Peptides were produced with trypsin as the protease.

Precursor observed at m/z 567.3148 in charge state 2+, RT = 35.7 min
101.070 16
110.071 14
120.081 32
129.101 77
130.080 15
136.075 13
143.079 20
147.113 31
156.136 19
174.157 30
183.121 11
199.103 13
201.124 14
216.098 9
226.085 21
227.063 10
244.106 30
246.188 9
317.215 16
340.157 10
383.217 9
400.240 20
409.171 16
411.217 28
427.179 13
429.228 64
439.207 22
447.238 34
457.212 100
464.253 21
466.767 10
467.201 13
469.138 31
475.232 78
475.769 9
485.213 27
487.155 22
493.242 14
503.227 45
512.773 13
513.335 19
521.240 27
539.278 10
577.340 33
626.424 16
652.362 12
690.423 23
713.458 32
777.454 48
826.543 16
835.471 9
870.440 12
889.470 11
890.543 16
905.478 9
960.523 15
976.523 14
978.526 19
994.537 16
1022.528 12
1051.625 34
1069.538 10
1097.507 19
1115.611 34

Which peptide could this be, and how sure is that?
QDLSLIM(+15.99)AVK
Match confidence: 0.99
Could also be: none

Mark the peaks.
129.101 y1-H2O+, 777.454 y7+, 577.340 y5+, 713.458 y7-CH4SO+, 147.113 y1+, 690.423 y6+, 464.253 y4+, 226.085 b2-H2O+, 626.424 y6-CH4SO+, 890.543 y8+, 101.070 a1+, 826.543 y8-CH4SO+, 317.215 y3+, 427.179 b4-NH3+, 870.440 b8-H2O+, 652.362 b6-H2O+, 227.063 b2-NH3+, 539.278 b5-H2O+, 216.098 a2+

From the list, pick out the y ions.
y1, y3, y4, y5, y6, y7 and y8.